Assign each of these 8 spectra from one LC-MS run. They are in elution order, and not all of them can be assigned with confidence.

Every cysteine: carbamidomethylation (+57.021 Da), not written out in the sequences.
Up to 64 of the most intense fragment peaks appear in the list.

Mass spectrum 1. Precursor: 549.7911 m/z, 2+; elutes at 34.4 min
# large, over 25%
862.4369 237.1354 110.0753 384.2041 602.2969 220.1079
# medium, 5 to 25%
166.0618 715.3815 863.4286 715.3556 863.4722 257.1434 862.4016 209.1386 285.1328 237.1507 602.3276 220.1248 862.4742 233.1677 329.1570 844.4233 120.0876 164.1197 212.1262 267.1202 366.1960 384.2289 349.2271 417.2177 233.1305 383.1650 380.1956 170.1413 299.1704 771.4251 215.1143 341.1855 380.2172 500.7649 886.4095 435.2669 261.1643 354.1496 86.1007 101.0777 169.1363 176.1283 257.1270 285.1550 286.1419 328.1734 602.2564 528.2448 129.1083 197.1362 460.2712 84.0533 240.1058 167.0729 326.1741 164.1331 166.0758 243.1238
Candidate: VHFLGQANGR
P(correct): 0.90
Fragment matches: y4 = 417.2177, y6 +GQ = 602.2969, y7 +L = 715.3815, y8 +F = 862.4369, b2 +VH = 237.1354, b3 +F = 384.2041, y2-NH3 = 215.1143, y3-H2O = 328.1734, y3-NH3 = 329.1570, y5-NH3 = 528.2448, b3-H2O = 366.1960, a2 = 209.1386, LGQ internal = 299.1704

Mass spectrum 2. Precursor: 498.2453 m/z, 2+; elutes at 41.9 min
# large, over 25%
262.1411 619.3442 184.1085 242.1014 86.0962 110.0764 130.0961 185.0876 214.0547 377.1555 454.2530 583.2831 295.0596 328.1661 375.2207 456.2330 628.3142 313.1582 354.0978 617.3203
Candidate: TM[Oxidation]QMILDK
P(correct): 0.80
Also possible: TMQM[Oxidation]ILDK 0.10
Localization is not certain.
Fragment matches, taking the likeliest candidate: y2 +DK = 262.1411, y3 +L = 375.2207, y5 +MI = 619.3442, b3 +TM[Oxidation]Q = 377.1555, imm(L/I) = 86.0962

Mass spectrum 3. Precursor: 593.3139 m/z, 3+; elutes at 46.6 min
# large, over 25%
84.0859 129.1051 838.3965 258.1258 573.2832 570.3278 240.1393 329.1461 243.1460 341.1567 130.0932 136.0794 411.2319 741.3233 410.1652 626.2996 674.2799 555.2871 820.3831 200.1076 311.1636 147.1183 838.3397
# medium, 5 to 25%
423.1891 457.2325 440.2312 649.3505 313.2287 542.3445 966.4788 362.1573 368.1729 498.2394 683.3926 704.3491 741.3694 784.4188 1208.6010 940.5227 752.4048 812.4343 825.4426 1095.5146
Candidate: KAQEILEKPDAGSYTK
P(correct): 0.90
Fragment matches: y3 +YTK = 411.2319, y5 +GS = 555.2871, y8 +PDA = 838.3965, y9 +K = 966.4788, y10 +E = 1095.5146, y11 +L = 1208.6010, b4 = 457.2325, b5 +I = 570.3278, y8-H2O = 820.3831, AQE internal = 329.1461

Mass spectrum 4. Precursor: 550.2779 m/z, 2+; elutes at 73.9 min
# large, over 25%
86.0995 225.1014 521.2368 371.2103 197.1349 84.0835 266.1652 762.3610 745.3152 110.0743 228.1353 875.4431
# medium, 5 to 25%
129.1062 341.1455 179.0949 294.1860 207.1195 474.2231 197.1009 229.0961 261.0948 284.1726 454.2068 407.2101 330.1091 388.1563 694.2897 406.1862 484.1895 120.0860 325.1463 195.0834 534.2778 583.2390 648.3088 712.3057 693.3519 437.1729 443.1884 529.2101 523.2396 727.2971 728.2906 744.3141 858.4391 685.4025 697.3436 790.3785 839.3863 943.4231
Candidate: [Gln->pyro-Glu]-QILNNYSHK
P(correct): 0.90
Fragment matches: y2 +HK = 284.1726, y3 +S = 371.2103, y4 +Y = 534.2778, y5 +N = 648.3088, y6 +N = 762.3610, y7 +L = 875.4431, y2-H2O = 266.1652, y6-NH3 = 745.3152, imm(L/I) = 86.0995, imm(H) = 110.0743

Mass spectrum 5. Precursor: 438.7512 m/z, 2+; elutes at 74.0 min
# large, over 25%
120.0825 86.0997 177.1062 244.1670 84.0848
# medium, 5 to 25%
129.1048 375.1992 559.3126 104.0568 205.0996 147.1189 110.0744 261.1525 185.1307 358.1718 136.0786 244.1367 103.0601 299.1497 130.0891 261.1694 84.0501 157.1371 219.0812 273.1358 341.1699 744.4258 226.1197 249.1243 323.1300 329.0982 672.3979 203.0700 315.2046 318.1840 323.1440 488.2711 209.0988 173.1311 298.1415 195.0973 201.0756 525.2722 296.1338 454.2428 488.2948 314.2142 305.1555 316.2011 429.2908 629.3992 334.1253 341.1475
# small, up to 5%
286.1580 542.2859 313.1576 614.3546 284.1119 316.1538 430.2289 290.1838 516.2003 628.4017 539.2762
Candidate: GFIAINNK
P(correct): 0.90
Fragment matches: y2 +NK = 261.1525, y3 +N = 375.1992, y5 +AI = 559.3126, y6 +I = 672.3979, b2 +GF = 205.0996, b3 +I = 318.1840, y3-NH3 = 358.1718, y5-NH3 = 542.2859, a3 = 290.1838, p-NH3(2+) = 430.2289, imm(F) = 120.0825

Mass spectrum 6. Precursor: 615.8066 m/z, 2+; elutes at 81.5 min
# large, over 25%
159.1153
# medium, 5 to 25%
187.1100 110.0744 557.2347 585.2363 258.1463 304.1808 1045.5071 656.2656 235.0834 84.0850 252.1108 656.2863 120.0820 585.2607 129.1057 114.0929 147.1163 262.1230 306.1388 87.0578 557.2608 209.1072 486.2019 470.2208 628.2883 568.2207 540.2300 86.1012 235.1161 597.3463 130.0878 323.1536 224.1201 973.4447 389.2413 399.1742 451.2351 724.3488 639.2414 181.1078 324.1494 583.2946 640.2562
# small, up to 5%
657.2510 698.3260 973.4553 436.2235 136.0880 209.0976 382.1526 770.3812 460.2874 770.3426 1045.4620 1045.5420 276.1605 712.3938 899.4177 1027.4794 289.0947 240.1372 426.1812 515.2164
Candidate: SVADFNHALEK
P(correct): 0.99
Fragment matches: y1 +K = 147.1163, y2 +E = 276.1605, y3 +L = 389.2413, y4 +A = 460.2874, y5 +H = 597.3463, y8 +DFN = 973.4553, b2 +SV = 187.1100, b3 +A = 258.1463, y1-NH3 = 130.0878, y9-NH3 = 1027.4794, b3-H2O = 240.1372, a2 = 159.1153, HALE internal = 451.2351, FNHA internal = 470.2208, imm(H) = 110.0744, imm(F) = 120.0820

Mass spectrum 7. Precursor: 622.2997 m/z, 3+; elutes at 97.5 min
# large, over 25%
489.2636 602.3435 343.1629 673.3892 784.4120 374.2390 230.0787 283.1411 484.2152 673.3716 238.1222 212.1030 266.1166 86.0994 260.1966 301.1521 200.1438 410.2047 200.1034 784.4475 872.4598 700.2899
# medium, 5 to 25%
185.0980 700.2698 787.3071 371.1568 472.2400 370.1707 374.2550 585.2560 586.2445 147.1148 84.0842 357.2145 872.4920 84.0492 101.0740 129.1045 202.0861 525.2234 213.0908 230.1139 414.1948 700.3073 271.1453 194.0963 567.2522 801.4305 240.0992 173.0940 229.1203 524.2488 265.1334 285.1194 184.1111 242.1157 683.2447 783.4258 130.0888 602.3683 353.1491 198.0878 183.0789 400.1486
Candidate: QTASNTDSSTAQAIDNLK
P(correct): 0.99
Fragment matches: y1 +K = 147.1148, y2 +L = 260.1966, y3 +N = 374.2390, y4 +D = 489.2636, y5 +I = 602.3435, y6 +A = 673.3892, y7 +Q = 801.4305, y8 +A = 872.4920, b2 +QT = 230.1139, b3 +A = 301.1521, y1-NH3 = 130.0888, y3-NH3 = 357.2145, y4-NH3 = 472.2400, y7-H2O = 783.4258, y7-NH3 = 784.4120, b2-H2O = 212.1030, b2-NH3 = 213.0908, b3-H2O = 283.1411, b4-H2O = 370.1707, b4-NH3 = 371.1568, b5-H2O = 484.2152, b6-H2O = 585.2560, b6-NH3 = 586.2445, b7-H2O = 700.2899, b8-H2O = 787.3071, TA internal = 173.0940, AQ internal = 200.1034, ID internal = 229.1203, DN internal = 230.0787, IDN internal = 343.1629

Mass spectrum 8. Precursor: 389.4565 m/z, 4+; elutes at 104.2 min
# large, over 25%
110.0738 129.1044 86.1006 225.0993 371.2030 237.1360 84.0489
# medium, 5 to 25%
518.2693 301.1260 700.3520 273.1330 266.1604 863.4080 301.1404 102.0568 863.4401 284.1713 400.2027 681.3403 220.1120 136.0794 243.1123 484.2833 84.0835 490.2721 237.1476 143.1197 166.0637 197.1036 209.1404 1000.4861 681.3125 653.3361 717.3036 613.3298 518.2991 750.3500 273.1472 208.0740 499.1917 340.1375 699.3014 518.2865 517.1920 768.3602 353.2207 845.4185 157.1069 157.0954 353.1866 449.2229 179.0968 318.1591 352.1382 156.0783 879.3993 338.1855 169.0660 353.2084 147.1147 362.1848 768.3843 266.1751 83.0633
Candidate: GVEGLVHYSEISHK
P(correct): 0.75
Also possible: GIDGLVHYSEISHK 0.25
The evidence is split between these peptides.
Fragment matches, taking the likeliest candidate: y1 +K = 147.1147, y2 +H = 284.1713, y3 +S = 371.2030, y4 +I = 484.2833, y5 +E = 613.3298, y6 +S = 700.3520, y7 +Y = 863.4401, y8 +H = 1000.4861, b2 +GV = 157.0954, y2-H2O = 266.1604, y3-H2O = 353.1866, y7-H2O = 845.4185, a2 = 129.1044, imm(H) = 110.0738

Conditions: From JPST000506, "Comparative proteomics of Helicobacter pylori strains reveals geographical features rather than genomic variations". Sample conditions: organism: Helicobacter pylori. The peptides result from digestion with trypsin.